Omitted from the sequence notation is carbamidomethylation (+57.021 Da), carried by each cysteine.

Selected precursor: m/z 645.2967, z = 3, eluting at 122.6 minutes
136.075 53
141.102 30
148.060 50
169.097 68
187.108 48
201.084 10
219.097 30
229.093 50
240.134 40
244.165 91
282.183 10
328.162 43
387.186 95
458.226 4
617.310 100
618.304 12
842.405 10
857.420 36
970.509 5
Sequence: NNVAGGTEVYAEEAAAPAAE
Match confidence: 0.90
Other contenders: -
Mods: none | Formula: C81H124N22O33 | Share of listed intensity explained: 62% | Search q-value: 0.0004 | From protein: Small ribosomal subunit protein uS2 (rpsB, Q88MI0) | Position in protein: 226-245 | Neutral mass: 1932.868 Da
Assigned peaks: 136.075 = imm Y | 141.102 = int(AP-CO) | 148.060 = y1 | 169.097 = int(AP) | 201.084 = y2-H2O | 219.097 = y2 | 229.093 = b2 | 240.134 = int(AAP) | 328.162 = b3 | 387.186 = y4 | 458.226 = y5 | 842.405 = b9

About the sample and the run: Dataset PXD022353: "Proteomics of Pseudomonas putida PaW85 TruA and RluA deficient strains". Sample: Pseudomonas putida KT2440. The sample: strain: PaW85 (KT2440 isogenic); material: whole cells; genotype: truA deletion; medium: M9 glucose + casamino acids; time: mid-log phase. The protease here was trypsin. The instrument in this experiment was LTQ Orbitrap XL.